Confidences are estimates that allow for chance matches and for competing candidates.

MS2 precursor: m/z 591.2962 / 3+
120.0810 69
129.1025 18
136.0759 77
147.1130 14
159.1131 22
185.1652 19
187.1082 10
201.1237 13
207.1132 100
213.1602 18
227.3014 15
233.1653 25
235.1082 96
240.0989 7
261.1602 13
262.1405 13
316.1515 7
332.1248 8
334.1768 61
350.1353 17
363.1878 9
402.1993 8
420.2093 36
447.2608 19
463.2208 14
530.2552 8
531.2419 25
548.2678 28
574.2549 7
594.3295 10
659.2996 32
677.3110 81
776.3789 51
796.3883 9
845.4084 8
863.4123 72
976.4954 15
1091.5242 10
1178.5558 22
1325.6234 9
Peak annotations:
m/z 147.1130: y1 +K
m/z 262.1405: y2 +D
m/z 363.1878: y3 +T
m/z 420.2093: y4 +G
m/z 548.2678: y5 +Q
m/z 677.3110: y6 +E
m/z 776.3789: y7 +V
m/z 863.4123: y8 +S
m/z 976.4954: y9 +L
m/z 1091.5242: y10 +D
m/z 1178.5558: y11 +S
m/z 1325.6234: y12 +F
m/z 235.1082: b2 +AY
m/z 334.1768: b3 +V
m/z 447.2608: b4 +L
m/z 594.3295: b5 +F
m/z 796.3883: b7 +SD
m/z 129.1025: y1-H2O
m/z 402.1993: y4-H2O
m/z 530.2552: y5-H2O
m/z 531.2419: y5-NH3
m/z 659.2996: y6-H2O
m/z 845.4084: y8-H2O
m/z 207.1132: a2
m/z 159.1131: internal SV-CO
m/z 185.1652: internal VL-CO
m/z 187.1082: internal SV
m/z 201.1237: internal LS
m/z 213.1602: internal VL
m/z 233.1653: internal LF-CO
m/z 261.1602: internal LF
m/z 316.1515: internal SDL
m/z 332.1248: internal FSD-H2O
m/z 350.1353: internal FSD
m/z 463.2208: internal LFSD
m/z 120.0810: imm. F
m/z 136.0759: imm. Y
Leading candidate: AYVLFSDLSVEQGTDK (confidence 0.99)
Mods: none
Chemical formula: C79H122N18O28
Precursor error: -0.5 ppm
Bonds covered: 14 of 15
Measured neutral mass: 1770.867 Da
Order taken from the database: A1-Y2

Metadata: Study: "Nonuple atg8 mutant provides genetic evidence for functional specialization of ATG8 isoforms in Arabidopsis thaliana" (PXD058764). Source species: Arabidopsis thaliana. Peptides were generated by digestion with trypsin. Tandem mass spectra were obtained on Orbitrap Exploris 480 by means of HCD fragmentation.